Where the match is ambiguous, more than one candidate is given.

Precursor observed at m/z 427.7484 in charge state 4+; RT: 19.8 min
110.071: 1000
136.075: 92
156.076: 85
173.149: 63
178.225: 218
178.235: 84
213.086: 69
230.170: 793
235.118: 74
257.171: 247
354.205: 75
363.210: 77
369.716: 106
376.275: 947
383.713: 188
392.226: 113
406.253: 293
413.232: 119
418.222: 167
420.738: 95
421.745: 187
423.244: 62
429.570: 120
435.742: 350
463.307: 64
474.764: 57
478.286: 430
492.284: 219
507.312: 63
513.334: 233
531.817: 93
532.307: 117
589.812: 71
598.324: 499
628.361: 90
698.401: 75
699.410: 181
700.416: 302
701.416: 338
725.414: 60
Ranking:
1. [TMT6plex]-YRPHSLPDHK[TMT6plex] [firm]
Modifications: a TMT 6/10/11-plex tag on the N-terminus and a TMT 6/10/11-plex tag on K10 | Molecular formula: C72[13C]8H124N20[15N]2O19 | Mass error: +1.3 ppm | Explained intensity: 63% | Taxon: Rattus norvegicus | Measured neutral mass: 1706.964 Da
Matched peaks: 110.071 imm. H, 136.075 imm. Y, 213.086 internal PD, 230.170 tag ion, 235.118 internal PH, 257.171 y2²⁺, 354.205 y4-H2O²⁺, 363.210 y4²⁺, 376.275 y1, 383.713 b4-NH3²⁺, 392.226 b4²⁺, 423.244 precursor-H2O⁴⁺, 435.742 b5²⁺, 492.284 b6²⁺, 513.334 y2, 532.307 b2-NH3, 589.812 b8-NH3²⁺, 598.324 b8²⁺, 628.361 y3, 725.414 y4

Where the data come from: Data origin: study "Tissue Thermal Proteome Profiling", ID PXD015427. Sample species: Rattus norvegicus. Protease: trypsin. Instrument: Q Exactive (fragmentation by HCD).